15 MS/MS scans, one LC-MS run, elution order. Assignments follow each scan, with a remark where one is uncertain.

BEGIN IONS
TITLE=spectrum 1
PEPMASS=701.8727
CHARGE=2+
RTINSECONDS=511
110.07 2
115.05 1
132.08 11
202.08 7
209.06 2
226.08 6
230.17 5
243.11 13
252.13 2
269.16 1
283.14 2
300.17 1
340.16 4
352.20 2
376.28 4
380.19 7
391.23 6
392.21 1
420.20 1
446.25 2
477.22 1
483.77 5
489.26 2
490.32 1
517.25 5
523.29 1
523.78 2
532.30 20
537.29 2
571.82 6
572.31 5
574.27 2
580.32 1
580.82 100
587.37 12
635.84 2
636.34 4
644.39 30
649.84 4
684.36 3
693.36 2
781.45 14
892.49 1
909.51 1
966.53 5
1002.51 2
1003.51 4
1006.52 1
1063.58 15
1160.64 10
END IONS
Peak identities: 110.07 -> imm(H) | 226.08 -> b2-17 | 230.17 -> whole tag | 243.11 -> b2 | 252.13 -> internal-PPG | 283.14 -> internal-PGQ | 340.16 -> b3 | 376.28 -> y1 | 380.19 -> internal-QPPG | 391.23 -> y5^2 | 420.20 -> internal-PGQH | 477.22 -> internal-PGQHG | 483.77 -> y7^2 | 490.32 -> y2 | 517.25 -> internal-PPGQH | 523.78 -> y8-17^2 | 532.30 -> y8^2 | 572.31 -> y9-17^2 | 574.27 -> internal-PPGQHG | 580.82 -> y9^2 | 587.37 -> y3 | 636.34 -> y10-17^2 | 644.39 -> y4 | 693.36 -> prec-17^2 | 781.45 -> y5 | 892.49 -> y6-17 | 909.51 -> y6 | 966.53 -> y7 | 1063.58 -> y8 | 1160.64 -> y9
What it could be:
1. NQPPGQHGPNK[TMT6plex] (99%)
Mods: a TMT 6/10/11-plex tag on K11
Explained intensity: 83%
Cleavages seen: 9 of 10
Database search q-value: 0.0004
Residues the ladder does not order: N1-Q2

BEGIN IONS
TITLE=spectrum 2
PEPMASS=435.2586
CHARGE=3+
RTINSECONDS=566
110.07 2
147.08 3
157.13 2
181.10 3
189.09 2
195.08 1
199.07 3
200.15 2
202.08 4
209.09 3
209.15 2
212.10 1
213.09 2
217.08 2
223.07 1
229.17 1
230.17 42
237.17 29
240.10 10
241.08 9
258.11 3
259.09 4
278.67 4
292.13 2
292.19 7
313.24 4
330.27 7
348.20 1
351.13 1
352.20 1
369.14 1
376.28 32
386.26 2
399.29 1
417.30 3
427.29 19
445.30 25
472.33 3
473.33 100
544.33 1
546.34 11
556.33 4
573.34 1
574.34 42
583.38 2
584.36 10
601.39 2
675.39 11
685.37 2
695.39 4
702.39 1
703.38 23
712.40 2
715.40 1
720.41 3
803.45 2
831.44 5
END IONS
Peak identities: 189.09 -> internal-SE-28 | 199.07 -> internal-SE-18 | 217.08 -> internal-SE | 230.17 -> whole tag | 237.17 -> y2^2 | 240.10 -> internal-EQ-18 | 241.08 -> internal-EE-18 | 258.11 -> internal-EQ | 259.09 -> internal-EE | 278.67 -> b3-18^2 | 330.27 -> a1 | 352.20 -> b4^2 | 376.28 -> y1 | 417.30 -> a2 | 427.29 -> b2-18 | 445.30 -> b2 | 473.33 -> y2 | 546.34 -> a3 | 556.33 -> b3-18 | 574.34 -> b3 | 583.38 -> y3-18 | 584.36 -> y3-17 | 601.39 -> y3 | 675.39 -> a4 | 685.37 -> b4-18 | 703.38 -> b4 | 803.45 -> a5 | 831.44 -> b5
What it could be:
1. K[TMT6plex]SEEQPK[TMT6plex] (70%)

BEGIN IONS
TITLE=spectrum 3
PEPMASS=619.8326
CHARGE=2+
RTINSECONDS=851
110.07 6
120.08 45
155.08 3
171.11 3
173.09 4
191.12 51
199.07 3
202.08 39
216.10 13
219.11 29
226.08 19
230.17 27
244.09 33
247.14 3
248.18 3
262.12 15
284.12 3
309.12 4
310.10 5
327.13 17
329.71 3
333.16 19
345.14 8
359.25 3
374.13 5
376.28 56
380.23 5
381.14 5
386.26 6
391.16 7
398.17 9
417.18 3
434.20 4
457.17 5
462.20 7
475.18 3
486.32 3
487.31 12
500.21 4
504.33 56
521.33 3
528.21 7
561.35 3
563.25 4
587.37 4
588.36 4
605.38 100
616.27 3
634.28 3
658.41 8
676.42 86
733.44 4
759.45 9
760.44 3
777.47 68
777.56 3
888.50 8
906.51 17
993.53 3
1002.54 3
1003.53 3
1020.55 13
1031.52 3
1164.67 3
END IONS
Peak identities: 120.08 -> imm(F) | 155.08 -> internal-TA-18 | 173.09 -> internal-TA | 191.12 -> a2 | 216.10 -> internal-NE-28 | 219.11 -> b2 | 226.08 -> internal-NE-18 | 230.17 -> whole tag | 244.09 -> internal-NE | 262.12 -> internal-FN | 327.13 -> internal-NET-18 | 329.71 -> y4-18^2 | 333.16 -> b3 | 345.14 -> internal-NET | 359.25 -> y1-17 | 376.28 -> y1 | 380.23 -> y5-18^2 | 391.16 -> internal-FNE | 434.20 -> a4 | 462.20 -> b4 | 486.32 -> y2-18 | 487.31 -> y2-17 | 504.33 -> y2 | 563.25 -> b5 | 587.37 -> y3-18 | 588.36 -> y3-17 | 605.38 -> y3 | 616.27 -> b6-18 | 634.28 -> b6 | 658.41 -> y4-18 | 676.42 -> y4 | 759.45 -> y5-18 | 760.44 -> y5-17 | 777.47 -> y5 | 888.50 -> y6-18 | 906.51 -> y6 | 1002.54 -> y7-18 | 1003.53 -> y7-17 | 1020.55 -> y7
What it could be:
1. AFNETATQK[TMT6plex] (99%)
Mods: a TMT 6/10/11-plex tag on K9
Explained intensity: 85%
Cleavages seen: 7 of 8
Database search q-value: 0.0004
Residues the ladder does not order: A1-F2

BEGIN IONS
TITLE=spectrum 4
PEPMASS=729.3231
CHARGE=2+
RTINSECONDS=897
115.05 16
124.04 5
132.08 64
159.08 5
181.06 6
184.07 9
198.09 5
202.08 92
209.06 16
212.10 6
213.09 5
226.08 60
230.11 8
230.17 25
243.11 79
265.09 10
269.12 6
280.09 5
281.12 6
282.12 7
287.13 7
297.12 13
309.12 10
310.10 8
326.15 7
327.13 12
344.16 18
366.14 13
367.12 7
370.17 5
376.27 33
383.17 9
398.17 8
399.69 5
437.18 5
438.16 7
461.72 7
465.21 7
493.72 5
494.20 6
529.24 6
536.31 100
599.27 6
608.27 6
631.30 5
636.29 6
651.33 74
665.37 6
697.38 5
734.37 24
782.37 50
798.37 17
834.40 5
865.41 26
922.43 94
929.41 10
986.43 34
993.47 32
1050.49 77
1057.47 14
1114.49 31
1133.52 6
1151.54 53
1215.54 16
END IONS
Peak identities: 159.08 -> internal-TG | 212.10 -> internal-QT-18 | 226.08 -> b2-17 | 230.11 -> internal-QT | 230.17 -> whole tag | 243.11 -> b2 | 269.12 -> internal-QTG-18 | 287.13 -> internal-QTG | 326.15 -> b3-18 | 327.13 -> b3-17 | 344.16 -> b3 | 376.27 -> y1 | 383.17 -> b4-18 | 461.72 -> y6-64^2 | 465.21 -> y5^2 | 493.72 -> y6^2 | 529.24 -> b6 | 536.31 -> y2 | 599.27 -> y9-18^2 | 608.27 -> y9^2 | 651.33 -> y3 | 734.37 -> y4-64 | 798.37 -> y4 | 865.41 -> y5-64 | 922.43 -> y6-64 | 929.41 -> y5 | 986.43 -> y6 | 993.47 -> y7-64 | 1050.49 -> y8-64 | 1057.47 -> y7 | 1114.49 -> y8 | 1151.54 -> y9-64 | 1215.54 -> y9
What it could be:
1. NQTGAGMM[Oxidation]DC[Carbamidomethyl]K[TMT6plex] (65%)
2. NQTGAGM[Oxidation]MDC[Carbamidomethyl]K[TMT6plex] (30%)

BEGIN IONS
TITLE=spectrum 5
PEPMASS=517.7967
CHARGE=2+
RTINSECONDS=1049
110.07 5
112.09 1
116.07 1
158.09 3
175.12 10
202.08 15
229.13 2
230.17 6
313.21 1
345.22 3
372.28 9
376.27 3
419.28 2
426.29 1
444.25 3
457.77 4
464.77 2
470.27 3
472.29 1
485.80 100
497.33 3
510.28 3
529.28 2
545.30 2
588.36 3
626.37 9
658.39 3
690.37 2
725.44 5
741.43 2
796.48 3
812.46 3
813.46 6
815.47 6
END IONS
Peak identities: 112.09 -> imm(R-17) | 158.09 -> y1-17 | 175.12 -> y1 | 229.13 -> y2-17 | 230.17 -> whole tag | 345.22 -> y3 | 426.29 -> b2-64 | 485.80 -> prec-64^2 | 497.33 -> b3-64 | 545.30 -> y5 | 626.37 -> b4-64 | 658.39 -> y6 | 690.37 -> b4 | 725.44 -> b5-64 | 796.48 -> b6-64
What it could be:
1. [TMT6plex]-M[Oxidation]IAEVAR (80%)

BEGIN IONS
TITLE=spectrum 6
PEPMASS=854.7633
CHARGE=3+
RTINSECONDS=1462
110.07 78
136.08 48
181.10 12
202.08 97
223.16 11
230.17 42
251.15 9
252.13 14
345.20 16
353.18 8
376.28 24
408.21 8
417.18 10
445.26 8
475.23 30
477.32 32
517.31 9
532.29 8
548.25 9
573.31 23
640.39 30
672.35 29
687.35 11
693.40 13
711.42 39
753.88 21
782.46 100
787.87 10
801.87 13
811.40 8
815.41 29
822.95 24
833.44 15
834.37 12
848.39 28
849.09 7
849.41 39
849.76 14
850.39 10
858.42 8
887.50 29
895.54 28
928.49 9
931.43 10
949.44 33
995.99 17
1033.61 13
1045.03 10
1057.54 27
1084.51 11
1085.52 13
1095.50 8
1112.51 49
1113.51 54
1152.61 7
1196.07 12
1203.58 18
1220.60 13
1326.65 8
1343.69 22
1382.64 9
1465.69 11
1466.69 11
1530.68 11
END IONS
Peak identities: 110.07 -> imm(H) | 136.08 -> imm(Y) | 230.17 -> whole tag | 376.28 -> y1 | 417.18 -> internal-PTAM[Oxidation] | 445.26 -> b2 | 477.32 -> y2 | 532.29 -> b3 | 640.39 -> y3 | 711.42 -> y4 | 782.46 -> y5 | 848.39 -> b6 | 895.54 -> y6 | 931.43 -> b7-18 | 949.44 -> b7 | 1084.51 -> a8 | 1085.52 -> a8 isotope | 1112.51 -> b8 | 1113.51 -> b8 isotope
What it could be:
1. [TMT6plex]-SQSSNDTYPTAM[Oxidation]HIAAYTK[TMT6plex] isolated at M+2 (95%)
Mods: a TMT 6/10/11-plex tag on the N-terminus, oxidation on M12 and a TMT 6/10/11-plex tag on K19
Explained intensity: 46%
Cleavages seen: 11 of 18
Residues the ladder does not order: S1-Q2, S4-D6, P9-H13

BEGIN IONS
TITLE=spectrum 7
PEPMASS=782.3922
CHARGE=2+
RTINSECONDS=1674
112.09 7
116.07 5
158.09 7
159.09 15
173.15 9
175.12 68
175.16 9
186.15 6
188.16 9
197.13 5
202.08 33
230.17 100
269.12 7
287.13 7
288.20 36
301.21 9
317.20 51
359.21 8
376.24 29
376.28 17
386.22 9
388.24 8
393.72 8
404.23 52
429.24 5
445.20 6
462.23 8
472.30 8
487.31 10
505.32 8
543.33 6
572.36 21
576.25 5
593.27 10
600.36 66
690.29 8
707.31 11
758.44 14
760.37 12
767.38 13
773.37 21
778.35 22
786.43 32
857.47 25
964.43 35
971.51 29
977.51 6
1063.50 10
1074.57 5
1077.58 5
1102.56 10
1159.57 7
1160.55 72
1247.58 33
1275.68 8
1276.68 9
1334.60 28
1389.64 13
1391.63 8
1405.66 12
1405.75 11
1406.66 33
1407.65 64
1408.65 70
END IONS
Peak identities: 112.09 -> imm(R-17) | 158.09 -> y1-17 | 159.09 -> imm(W) | 175.12 -> y1 | 197.13 -> internal-PV | 230.17 -> whole tag | 287.13 -> y2-17 | 317.20 -> b1 | 376.24 -> a2 | 386.22 -> b2-18 | 404.23 -> b2 | 445.20 -> y4-17 | 462.23 -> y4 | 572.36 -> a4 | 576.25 -> y5-17 | 593.27 -> y5 | 600.36 -> b4 | 690.29 -> y6-17 | 707.31 -> y6 | 758.44 -> a5 | 778.35 -> y7 | 786.43 -> b5 | 857.47 -> b6 | 964.43 -> y8 | 971.51 -> b7 | 1063.50 -> y9 | 1074.57 -> a8 | 1102.56 -> b8 | 1159.57 -> b9 | 1160.55 -> y10 | 1247.58 -> y11
What it could be:
1. [TMT6plex]-SSPVWANMGTER (99%)
Mods: a TMT 6/10/11-plex tag on the N-terminus
Explained intensity: 60%
Cleavages seen: 10 of 11
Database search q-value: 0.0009
Residues the ladder does not order: T10-E11

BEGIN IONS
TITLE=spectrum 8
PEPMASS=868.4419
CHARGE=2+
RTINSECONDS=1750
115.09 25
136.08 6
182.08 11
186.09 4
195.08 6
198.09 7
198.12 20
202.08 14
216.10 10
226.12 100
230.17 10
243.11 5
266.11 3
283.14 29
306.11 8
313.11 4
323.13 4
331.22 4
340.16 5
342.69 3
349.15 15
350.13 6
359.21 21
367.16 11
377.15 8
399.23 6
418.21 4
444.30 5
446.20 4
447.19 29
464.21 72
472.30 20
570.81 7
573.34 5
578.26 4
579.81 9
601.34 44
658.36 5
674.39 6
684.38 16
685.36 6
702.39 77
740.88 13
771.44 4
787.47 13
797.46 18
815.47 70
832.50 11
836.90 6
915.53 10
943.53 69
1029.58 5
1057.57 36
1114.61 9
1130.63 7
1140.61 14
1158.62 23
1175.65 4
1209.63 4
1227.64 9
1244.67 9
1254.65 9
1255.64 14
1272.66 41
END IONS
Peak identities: 136.08 -> imm(Y) | 182.08 -> y1 | 186.09 -> internal-QG | 198.09 -> internal-NT-18 | 198.12 -> internal-PQ-28 | 216.10 -> internal-NT | 226.12 -> internal-PQ | 230.17 -> whole tag | 243.11 -> internal-QN | 283.14 -> internal-PQG | 331.22 -> a1 | 340.16 -> internal-NPQ | 349.15 -> y3-18 | 350.13 -> y3-17 | 359.21 -> b1 | 367.16 -> y3 | 444.30 -> a2 | 446.20 -> y4-18 | 447.19 -> y4-17 | 464.21 -> y4 | 472.30 -> b2 | 573.34 -> a3 | 578.26 -> y5 | 601.34 -> b3 | 674.39 -> a4 | 684.38 -> b4-18 | 702.39 -> b4 | 787.47 -> a5 | 797.46 -> b5-18 | 815.47 -> b5 | 915.53 -> a6 | 943.53 -> b6 | 1029.58 -> a7 | 1057.57 -> b7 | 1130.63 -> a8 | 1140.61 -> b8-18 | 1158.62 -> b8 | 1244.67 -> a9 | 1254.65 -> b9-18 | 1255.64 -> b9-17 | 1272.66 -> b9
What it could be:
1. [TMT6plex]-EIETLQNTNPQGY (99%)
Mods: a TMT 6/10/11-plex tag on the N-terminus
Explained intensity: 84%
Cleavages seen: 11 of 12
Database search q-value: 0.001
Residues the ladder does not order: Q11-G12

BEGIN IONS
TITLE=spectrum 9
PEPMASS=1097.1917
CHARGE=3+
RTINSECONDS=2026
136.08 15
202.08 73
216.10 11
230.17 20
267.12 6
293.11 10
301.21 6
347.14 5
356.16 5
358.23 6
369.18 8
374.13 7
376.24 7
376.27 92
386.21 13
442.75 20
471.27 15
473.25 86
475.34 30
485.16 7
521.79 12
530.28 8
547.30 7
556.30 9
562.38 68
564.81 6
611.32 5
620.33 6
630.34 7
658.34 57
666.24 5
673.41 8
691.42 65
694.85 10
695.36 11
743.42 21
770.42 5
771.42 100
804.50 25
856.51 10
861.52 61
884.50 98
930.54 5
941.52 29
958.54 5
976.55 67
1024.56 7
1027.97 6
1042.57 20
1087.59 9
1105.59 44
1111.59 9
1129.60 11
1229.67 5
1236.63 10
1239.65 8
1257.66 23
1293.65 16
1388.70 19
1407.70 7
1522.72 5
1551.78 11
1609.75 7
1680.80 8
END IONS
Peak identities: 136.08 -> imm(Y) | 216.10 -> internal-SQ | 230.17 -> whole tag | 293.11 -> internal-YE | 301.21 -> b1 | 347.14 -> internal-SQM | 358.23 -> b2 | 374.13 -> internal-SDNG | 376.27 -> y1 | 473.25 -> b3 | 475.34 -> y2 | 530.28 -> b4 | 562.38 -> y3 | 630.34 -> a5 | 658.34 -> b5 | 673.41 -> y4-18 | 691.42 -> y4 | 743.42 -> a6 | 771.42 -> b6 | 804.50 -> y5 | 856.51 -> a7 | 861.52 -> y6 | 884.50 -> b7 | 941.52 -> b8 | 958.54 -> y7-18 | 976.55 -> y7 | 1024.56 -> b9-18 | 1042.57 -> b9 | 1087.59 -> y8-18 | 1105.59 -> y8 | 1111.59 -> b10-18 | 1129.60 -> b10 | 1229.67 -> a11 | 1236.63 -> y9 | 1239.65 -> b11-18 | 1257.66 -> b11 | 1293.65 -> y10 | 1388.70 -> b12 | 1407.70 -> y11 | 1522.72 -> y12 | 1609.75 -> y13 | 1680.80 -> b14
What it could be:
1. [TMT6plex]-AGN[Deamidated]GQIIGTSQMYESDNGMEN[Deamidated]GIESVK[TMT6plex] (99%)
Mods: a TMT 6/10/11-plex tag on the N-terminus, deamidation on N3, deamidation on N21 and a TMT 6/10/11-plex tag on K27
Explained intensity: 82%
Cleavages seen: 25 of 26
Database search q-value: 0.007
Residues the ladder does not order: Y13-E14

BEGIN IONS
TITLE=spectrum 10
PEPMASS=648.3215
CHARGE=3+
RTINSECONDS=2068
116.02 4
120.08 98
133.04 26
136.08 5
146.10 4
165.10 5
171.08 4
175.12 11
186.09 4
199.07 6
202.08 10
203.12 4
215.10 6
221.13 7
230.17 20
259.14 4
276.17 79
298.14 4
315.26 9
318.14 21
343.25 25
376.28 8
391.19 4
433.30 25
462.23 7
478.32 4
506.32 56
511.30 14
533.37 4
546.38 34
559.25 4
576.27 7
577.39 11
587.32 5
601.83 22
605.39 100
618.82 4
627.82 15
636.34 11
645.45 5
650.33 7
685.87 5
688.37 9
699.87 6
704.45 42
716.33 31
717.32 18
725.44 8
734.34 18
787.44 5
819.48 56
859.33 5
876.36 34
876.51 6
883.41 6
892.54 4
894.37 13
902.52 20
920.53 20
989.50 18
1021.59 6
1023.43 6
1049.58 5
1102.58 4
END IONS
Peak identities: none
What it could be: no peptide assigned

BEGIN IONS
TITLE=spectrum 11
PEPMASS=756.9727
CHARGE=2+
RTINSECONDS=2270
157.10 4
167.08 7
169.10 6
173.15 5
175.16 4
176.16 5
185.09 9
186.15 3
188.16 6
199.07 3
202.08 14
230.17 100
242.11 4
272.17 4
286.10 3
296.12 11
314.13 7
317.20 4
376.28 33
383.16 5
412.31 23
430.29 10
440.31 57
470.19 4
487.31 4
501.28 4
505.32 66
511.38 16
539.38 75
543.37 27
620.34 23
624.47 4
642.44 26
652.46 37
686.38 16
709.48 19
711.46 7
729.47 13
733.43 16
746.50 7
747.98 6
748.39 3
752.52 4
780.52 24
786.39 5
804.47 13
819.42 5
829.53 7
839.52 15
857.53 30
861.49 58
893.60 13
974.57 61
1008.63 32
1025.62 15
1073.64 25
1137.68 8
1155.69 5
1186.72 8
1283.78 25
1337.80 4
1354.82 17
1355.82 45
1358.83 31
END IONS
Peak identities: 230.17 -> whole tag | 376.28 -> y1 | 412.31 -> a2 | 440.31 -> b2 | 487.31 -> y2-18 | 505.32 -> y2 | 511.38 -> a3 | 539.38 -> b3 | 620.34 -> y3 | 624.47 -> a4 | 652.46 -> b4 | 709.48 -> b5 | 733.43 -> y4 | 747.98 -> prec-18^2 | 752.52 -> a6 | 780.52 -> b6 | 804.47 -> y5 | 861.49 -> y6 | 893.60 -> b7 | 974.57 -> y7 | 1008.63 -> b8 | 1073.64 -> y8 | 1137.68 -> b9 | 1186.72 -> y9
What it could be:
1. [TMT6plex]-PLVLGAIDEK[TMT6plex] (99%)
Mods: a TMT 6/10/11-plex tag on the N-terminus and a TMT 6/10/11-plex tag on K10
Explained intensity: 63%
Cleavages seen: 9 of 9
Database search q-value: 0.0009
Residues the ladder does not order: none

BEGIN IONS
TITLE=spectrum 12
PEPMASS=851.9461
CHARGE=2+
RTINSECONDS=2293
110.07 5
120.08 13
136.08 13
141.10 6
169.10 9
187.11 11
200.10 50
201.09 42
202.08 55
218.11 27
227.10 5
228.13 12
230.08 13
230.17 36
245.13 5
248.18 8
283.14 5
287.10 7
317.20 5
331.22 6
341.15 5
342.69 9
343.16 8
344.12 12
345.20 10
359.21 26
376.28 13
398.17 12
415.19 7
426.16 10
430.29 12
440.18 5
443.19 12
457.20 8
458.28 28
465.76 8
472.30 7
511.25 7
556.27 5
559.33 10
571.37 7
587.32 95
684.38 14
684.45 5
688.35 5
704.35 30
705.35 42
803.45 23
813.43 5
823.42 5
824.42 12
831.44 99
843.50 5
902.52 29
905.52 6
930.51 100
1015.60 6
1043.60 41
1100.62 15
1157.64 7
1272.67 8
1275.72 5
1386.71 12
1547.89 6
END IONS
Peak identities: 120.08 -> imm(F) | 200.10 -> y2-18 | 201.09 -> y2-17 | 218.11 -> y2 | 227.10 -> internal-EP | 228.13 -> internal-VQ | 230.08 -> internal-N[Deamidated]N | 230.17 -> whole tag | 245.13 -> internal-PF | 287.10 -> internal-GN[Deamidated]N | 331.22 -> a1 | 343.16 -> internal-LGGN[Deamidated] | 344.12 -> internal-GGN[Deamidated]N | 359.21 -> b1 | 430.29 -> a2 | 457.20 -> internal-N[Deamidated]NVQ | 458.28 -> b2 | 559.33 -> a3 | 587.32 -> b3 | 684.38 -> b4 | 803.45 -> a5 | 813.43 -> b5-18 | 831.44 -> b5 | 902.52 -> a6 | 930.51 -> b6 | 1015.60 -> a7 | 1043.60 -> b7 | 1100.62 -> b8 | 1157.64 -> b9 | 1272.67 -> b10 | 1386.71 -> b11
What it could be:
1. [TMT6plex]-EVEPFVLGGN[Deamidated]NVQA (95%)
2. [TMT6plex]-EVEPFVLGGNN[Deamidated]VQA (5%)
Mods: a TMT 6/10/11-plex tag on the N-terminus and deamidation on N10
Explained intensity: 69%
Cleavages seen: 12 of 13
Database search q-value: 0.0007
Residues the ladder does not order: Q13-A14

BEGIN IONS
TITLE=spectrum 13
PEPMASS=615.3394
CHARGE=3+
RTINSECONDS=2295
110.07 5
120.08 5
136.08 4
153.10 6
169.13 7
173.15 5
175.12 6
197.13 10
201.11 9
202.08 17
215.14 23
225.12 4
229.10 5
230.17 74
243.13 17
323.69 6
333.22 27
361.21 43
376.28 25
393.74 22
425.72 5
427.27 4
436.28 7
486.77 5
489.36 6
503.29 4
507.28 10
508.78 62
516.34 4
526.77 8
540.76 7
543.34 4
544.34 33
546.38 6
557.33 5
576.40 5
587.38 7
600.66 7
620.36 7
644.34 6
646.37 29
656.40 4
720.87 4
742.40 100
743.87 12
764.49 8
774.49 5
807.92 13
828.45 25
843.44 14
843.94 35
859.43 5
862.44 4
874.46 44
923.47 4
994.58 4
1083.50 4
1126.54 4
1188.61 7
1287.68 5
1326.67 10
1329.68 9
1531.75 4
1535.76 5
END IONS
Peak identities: 120.08 -> imm(F) | 230.17 -> whole tag | 333.22 -> a1 | 361.21 -> b1 | 376.28 -> y1 | 489.36 -> y2 | 508.78 -> y7^2 | 546.38 -> y3 | 557.33 -> b3 | 644.34 -> y10^2 | 656.40 -> b4 | 742.40 -> y12^2 | 764.49 -> y5 | 828.45 -> b6 | 1188.61 -> y9 | 1287.68 -> y10
What it could be:
1. [TMT6plex]-MPVVGDTEFAGLK[TMT6plex] + a sodium ion in place of a proton (+21.982 Da) (site open) (90%)

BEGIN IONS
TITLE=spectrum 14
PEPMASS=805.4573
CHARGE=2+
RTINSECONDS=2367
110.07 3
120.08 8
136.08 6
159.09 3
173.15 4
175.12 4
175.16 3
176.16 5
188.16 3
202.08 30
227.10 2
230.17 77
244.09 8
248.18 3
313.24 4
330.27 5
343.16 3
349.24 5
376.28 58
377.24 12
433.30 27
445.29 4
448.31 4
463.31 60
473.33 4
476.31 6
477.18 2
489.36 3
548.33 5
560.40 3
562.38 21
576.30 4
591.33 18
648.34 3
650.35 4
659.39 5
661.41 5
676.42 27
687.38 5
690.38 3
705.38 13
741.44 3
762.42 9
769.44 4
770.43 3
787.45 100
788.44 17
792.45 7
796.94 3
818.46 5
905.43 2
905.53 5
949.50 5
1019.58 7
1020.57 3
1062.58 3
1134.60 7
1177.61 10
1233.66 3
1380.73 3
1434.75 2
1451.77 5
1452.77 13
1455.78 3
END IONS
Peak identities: 120.08 -> imm(F) | 230.17 -> whole tag | 343.16 -> internal-N[Deamidated]NL | 349.24 -> a1 | 376.28 -> y1 | 377.24 -> b1 | 433.30 -> y2 | 448.31 -> a2 | 476.31 -> b2 | 548.33 -> y3 | 591.33 -> b3 | 661.41 -> y4 | 705.38 -> b4 | 792.45 -> y5 | 796.94 -> prec-17^2 | 818.46 -> b5 | 905.53 -> y6 | 949.50 -> b6 | 1019.58 -> y7 | 1062.58 -> b7 | 1134.60 -> y8 | 1177.61 -> b8 | 1233.66 -> y9
What it could be:
1. [TMT6plex]-FVN[Deamidated]NLMLDGK[TMT6plex] (99%)
Mods: a TMT 6/10/11-plex tag on the N-terminus, deamidation on N3 and a TMT 6/10/11-plex tag on K10
Explained intensity: 43%
Cleavages seen: 9 of 9
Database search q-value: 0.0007
Residues the ladder does not order: none

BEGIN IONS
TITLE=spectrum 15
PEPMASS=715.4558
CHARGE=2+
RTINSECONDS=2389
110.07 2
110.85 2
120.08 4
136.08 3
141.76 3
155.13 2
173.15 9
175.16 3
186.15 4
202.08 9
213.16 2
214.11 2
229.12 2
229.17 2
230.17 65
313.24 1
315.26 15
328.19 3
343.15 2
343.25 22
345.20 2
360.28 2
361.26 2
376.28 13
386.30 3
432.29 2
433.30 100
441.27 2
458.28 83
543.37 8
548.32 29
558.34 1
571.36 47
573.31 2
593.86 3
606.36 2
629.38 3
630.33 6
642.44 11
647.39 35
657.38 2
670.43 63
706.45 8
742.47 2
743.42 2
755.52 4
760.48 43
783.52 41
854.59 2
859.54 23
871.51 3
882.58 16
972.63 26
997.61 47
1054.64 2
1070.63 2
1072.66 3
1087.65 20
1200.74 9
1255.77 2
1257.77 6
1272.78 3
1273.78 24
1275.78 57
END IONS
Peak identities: 213.16 -> internal-LV | 229.12 -> internal-DL | 230.17 -> whole tag | 315.26 -> a1 | 328.19 -> internal-DLV | 343.25 -> b1 | 376.28 -> y1 | 433.30 -> y2 | 441.27 -> internal-DLVI | 458.28 -> b2 | 543.37 -> a3 | 548.32 -> y3 | 571.36 -> b3 | 629.38 -> y4-18 | 642.44 -> a4 | 647.39 -> y4 | 670.43 -> b4 | 706.45 -> prec-18^2 | 742.47 -> y5-18 | 755.52 -> a5 | 760.48 -> y5 | 783.52 -> b5 | 854.59 -> a6 | 859.54 -> y6 | 882.58 -> b6 | 972.63 -> y7 | 997.61 -> b7 | 1054.64 -> b8 | 1070.63 -> y8-17 | 1087.65 -> y8
What it could be:
1. [TMT6plex]-LDLVIVDGK[TMT6plex] (99%)
Mods: a TMT 6/10/11-plex tag on the N-terminus and a TMT 6/10/11-plex tag on K9
Explained intensity: 80%
Cleavages seen: 8 of 8
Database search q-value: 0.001
Residues the ladder does not order: none

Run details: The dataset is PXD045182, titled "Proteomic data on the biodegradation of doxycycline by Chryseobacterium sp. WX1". The specimen is from Chryseobacterium sp. P567. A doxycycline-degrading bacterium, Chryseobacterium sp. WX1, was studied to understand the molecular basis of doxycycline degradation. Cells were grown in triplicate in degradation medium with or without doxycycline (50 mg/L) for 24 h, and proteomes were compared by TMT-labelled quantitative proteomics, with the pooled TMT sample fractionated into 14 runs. The sample: strain: WX1; material: cells; time: 24 h; medium: doxycycline degradation medium. Proteolysis was carried out with trypsin. Acquired on Orbitrap Exploris 480 with HCD.